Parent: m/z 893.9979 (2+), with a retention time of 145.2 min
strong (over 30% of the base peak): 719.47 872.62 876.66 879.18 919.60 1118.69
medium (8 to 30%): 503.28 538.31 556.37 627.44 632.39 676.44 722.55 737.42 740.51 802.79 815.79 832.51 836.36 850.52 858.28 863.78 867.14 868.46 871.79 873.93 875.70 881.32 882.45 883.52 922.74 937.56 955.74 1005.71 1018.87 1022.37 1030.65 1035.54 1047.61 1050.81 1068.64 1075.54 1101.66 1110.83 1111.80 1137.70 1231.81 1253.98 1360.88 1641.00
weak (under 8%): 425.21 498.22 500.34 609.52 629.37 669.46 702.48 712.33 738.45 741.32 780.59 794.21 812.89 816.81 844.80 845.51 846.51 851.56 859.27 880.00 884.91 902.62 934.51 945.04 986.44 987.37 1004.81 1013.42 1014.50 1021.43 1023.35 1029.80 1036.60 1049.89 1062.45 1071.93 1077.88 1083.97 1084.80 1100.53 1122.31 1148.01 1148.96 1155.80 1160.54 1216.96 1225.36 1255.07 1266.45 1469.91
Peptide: LSLIELAQSISENAK[Carbamyl]K [0.90]
PTMs: carbamylation on K15 | Monoisotopic mass: 1785.9836 Da | Intensity explained: 33% | Taxon: Bacillus subtilis | Measured neutral mass: 1785.981 Da | Order not fixed by the main ion series: L1-L3, N13-A14
Ions assigned: y4+ (503.28); b5-H2O+ (538.31); b5+ (556.37); y5+ (632.39); b6+ (669.46); y6-NH3+ (702.48); y6+ (719.47); b7-H2O+ (722.55); y13++ (737.42); b7+ (740.51); b7+ M+1 (741.32); y7+ (832.51); b8-H2O+ (850.52); b8+ (868.46); y8+ (919.60); b9-H2O+ (937.56); b9+ (955.74); y9+ (1047.61); b10+ (1068.64); y10-NH3+ (1101.66); y10+ (1118.69); b11-H2O+ (1137.70); b11+ (1155.80); y11+ (1231.81); y12+ (1360.88); b14+ (1469.91); b15+ (1641.00)

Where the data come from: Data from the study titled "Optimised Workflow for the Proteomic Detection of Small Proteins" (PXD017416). Origin (species): Bacillus subtilis subsp. subtilis str. 168. enzyme=trypsin. Ion dissociation was performed by CID. Fragment tolerance: 0.5 m/z.